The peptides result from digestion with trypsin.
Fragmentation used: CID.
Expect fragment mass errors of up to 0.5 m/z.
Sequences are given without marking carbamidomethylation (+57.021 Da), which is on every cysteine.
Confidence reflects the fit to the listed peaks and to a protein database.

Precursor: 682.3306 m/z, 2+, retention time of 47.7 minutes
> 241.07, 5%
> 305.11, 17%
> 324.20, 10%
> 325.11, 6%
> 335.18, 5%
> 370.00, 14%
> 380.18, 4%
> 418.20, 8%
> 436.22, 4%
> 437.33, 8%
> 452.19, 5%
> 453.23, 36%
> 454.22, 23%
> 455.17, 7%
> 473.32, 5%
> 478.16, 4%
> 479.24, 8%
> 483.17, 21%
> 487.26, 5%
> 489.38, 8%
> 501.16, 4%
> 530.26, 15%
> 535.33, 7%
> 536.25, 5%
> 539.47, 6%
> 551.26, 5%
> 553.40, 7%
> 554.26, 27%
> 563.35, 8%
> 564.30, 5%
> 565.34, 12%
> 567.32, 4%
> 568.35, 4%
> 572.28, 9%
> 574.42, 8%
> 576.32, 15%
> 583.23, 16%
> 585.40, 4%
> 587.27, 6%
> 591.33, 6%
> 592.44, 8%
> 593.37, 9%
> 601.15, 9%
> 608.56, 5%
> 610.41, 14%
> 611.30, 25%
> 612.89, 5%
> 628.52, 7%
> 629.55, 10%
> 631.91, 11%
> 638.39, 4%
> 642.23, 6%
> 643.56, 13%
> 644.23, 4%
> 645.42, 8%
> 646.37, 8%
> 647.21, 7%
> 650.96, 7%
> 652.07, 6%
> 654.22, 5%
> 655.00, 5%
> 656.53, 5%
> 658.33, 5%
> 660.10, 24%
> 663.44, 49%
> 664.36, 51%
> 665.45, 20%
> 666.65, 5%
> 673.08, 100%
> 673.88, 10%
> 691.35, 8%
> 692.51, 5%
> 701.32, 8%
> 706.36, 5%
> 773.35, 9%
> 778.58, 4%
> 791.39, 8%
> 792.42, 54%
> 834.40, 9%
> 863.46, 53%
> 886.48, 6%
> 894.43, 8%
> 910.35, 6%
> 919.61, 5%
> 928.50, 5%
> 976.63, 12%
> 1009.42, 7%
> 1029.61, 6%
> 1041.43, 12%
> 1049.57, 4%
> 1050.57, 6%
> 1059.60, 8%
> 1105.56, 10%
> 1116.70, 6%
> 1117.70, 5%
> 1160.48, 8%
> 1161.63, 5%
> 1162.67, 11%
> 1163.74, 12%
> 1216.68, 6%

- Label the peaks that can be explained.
  b2-H2O 241.07
y3 305.11
y4 418.20
a4 473.32
b4-H2O 483.17
y5 489.38
b4 501.16
b5-H2O 554.26
b5 572.28
y6 576.32
y7-H2O 645.42
y7-NH3 646.37
y7 663.44
parent-H2O++ 673.08
b6 701.32
y8 792.42
y9 863.46
y10 976.63
b10-H2O 1041.43
b10 1059.60
y11 1105.56
y12-H2O 1216.68

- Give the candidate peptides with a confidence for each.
  1. EEELAESSAISAK, 0.99

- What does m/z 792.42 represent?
  m/z 792.42 is assigned as y8, that is, the last 8 residues (ESSAISAK), charge 1+.

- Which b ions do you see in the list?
  b4, b5, b6 and b10.

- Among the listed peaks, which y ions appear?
  y3, y4, y5, y6, y7, y8, y9, y10 and y11.

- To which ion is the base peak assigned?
  The peak at m/z 673.08 is parent-H2O++: the whole peptide after loss of water.